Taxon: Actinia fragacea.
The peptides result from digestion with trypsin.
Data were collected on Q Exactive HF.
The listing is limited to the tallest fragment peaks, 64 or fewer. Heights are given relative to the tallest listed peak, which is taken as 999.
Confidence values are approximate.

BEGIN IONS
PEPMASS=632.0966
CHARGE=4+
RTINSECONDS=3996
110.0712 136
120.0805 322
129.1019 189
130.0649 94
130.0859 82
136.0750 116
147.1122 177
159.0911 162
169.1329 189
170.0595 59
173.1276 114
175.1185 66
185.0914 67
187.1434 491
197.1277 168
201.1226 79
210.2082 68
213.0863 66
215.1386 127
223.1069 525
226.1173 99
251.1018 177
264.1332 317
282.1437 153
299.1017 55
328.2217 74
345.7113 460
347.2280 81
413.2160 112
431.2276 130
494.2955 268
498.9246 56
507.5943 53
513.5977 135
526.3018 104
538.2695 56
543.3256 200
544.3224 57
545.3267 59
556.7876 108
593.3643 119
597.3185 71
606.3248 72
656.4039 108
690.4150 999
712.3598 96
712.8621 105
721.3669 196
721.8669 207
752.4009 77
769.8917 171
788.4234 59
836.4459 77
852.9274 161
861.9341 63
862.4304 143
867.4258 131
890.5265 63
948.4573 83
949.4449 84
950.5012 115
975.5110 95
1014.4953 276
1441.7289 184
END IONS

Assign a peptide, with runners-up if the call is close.
  DKDKVEFIHVTEPPSLPVFSLK | 99%

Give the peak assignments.
110.07 -> imm(H), 120.08 -> imm(F), 129.10 -> y1-H2O, 130.09 -> y1-NH3, 147.11 -> y1, 169.13 -> PV-CO internal, 173.13 -> VT-CO internal, 185.09 -> PS internal, 197.13 -> PV internal, 201.12 -> VT internal, 226.12 -> b2-H2O, 264.13 -> PPS-H2O internal, 282.14 -> PPS internal, 345.71 -> y6^2, 347.23 -> y3, 431.23 -> PVFS internal, 494.30 -> y4, 513.60 -> b13^3, 556.79 -> b9^2, 593.36 -> y5, 597.32 -> b10-H2O^2, 606.32 -> b10^2, 690.42 -> y6, 712.36 -> b12-H2O^2, 712.86 -> b12-H2O^2 M+1, 721.37 -> b12^2, 721.87 -> b12^2 M+1, 769.89 -> b13^2, 852.93 -> b15-H2O^2, 861.93 -> b15^2, 862.43 -> b7, 890.53 -> y8, 975.51 -> b8, 1441.73 -> b12

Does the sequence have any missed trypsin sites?
The chain stayed uncut after K2 and K4, which makes 2.

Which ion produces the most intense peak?
m/z 690.4150 is due to y6, that is, the last 6 residues (PVFSLK), charge 1+.

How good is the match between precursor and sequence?
Theory gives m/z 632.0967; the error is then -0.2 ppm.